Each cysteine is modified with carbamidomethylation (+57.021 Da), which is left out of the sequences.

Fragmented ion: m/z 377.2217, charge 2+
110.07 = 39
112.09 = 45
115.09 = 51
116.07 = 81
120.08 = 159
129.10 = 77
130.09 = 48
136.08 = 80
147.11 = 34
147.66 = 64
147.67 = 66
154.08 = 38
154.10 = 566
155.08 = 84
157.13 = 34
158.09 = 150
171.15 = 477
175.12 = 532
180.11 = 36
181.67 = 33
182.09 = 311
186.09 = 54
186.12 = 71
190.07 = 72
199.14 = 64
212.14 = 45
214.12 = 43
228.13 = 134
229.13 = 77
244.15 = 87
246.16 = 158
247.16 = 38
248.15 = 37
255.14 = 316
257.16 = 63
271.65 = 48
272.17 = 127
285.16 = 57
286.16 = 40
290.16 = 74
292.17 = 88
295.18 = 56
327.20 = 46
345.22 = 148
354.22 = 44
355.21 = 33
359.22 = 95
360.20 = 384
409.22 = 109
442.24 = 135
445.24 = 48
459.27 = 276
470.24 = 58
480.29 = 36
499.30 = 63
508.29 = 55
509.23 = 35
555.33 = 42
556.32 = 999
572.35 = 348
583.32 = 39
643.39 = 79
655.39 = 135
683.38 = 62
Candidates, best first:
1. LGTHVAR [90%]
Elemental formula: C32H56N12O9 | Precursor mass error: -0.6 ppm | Intensity explained: 17% | Neutral mass: 752.429 Da
Matched peaks: 110.07 -> H immonium, 112.09 -> R-NH3 immonium, 158.09 -> y1-NH3, 175.12 -> y1, 229.13 -> y2-NH3, 246.16 -> y2, 345.22 -> y3, 409.22 -> b4, 480.29 -> a5, 508.29 -> b5

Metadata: The sample analysed here came from Mycobacterium tuberculosis H37Rv. The proteins were cleaved with trypsin. Which instrument? Orbitrap Eclipse.